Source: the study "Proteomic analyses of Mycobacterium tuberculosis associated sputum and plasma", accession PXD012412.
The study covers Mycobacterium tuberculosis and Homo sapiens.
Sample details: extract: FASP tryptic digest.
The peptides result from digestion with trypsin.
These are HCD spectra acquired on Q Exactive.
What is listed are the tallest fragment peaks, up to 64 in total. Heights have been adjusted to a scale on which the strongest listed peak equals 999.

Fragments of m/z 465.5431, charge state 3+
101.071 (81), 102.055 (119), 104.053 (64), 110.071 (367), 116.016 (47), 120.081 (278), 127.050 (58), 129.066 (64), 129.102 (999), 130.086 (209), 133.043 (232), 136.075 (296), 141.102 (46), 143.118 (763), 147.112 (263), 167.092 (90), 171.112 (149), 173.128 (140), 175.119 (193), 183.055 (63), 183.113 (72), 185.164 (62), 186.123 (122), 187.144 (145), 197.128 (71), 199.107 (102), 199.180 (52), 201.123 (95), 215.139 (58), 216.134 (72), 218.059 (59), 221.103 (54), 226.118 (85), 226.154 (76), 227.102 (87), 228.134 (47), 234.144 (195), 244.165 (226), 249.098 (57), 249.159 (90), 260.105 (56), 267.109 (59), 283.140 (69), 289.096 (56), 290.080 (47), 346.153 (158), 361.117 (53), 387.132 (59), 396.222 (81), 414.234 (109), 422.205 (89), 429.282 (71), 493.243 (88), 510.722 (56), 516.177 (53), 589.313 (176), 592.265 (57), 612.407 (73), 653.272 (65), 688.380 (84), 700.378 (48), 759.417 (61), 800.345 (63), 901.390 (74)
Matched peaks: immonium E at 102.055, immonium M at 104.053, immonium H at 110.071, immonium F at 120.081, y1-H2O at 129.102, y1-NH3 at 130.086, immonium C(cam) at 133.043, y1 at 147.112, y2-H2O at 216.134, b2 at 228.134, y2 at 234.144, AGM internal at 260.105, C(+57.02)AG internal at 289.096, y4 at 422.205, y5 at 493.243, y9-H2O++ at 510.722, y6 at 653.272, y7 at 800.345, y8 at 901.390
Suggested sequence: LNEHTFC(+57.02)AGMSK
Estimated confidence: secure
Monoisotopic mass: 1393.6119 Da
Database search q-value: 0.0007
Taxon: Homo sapiens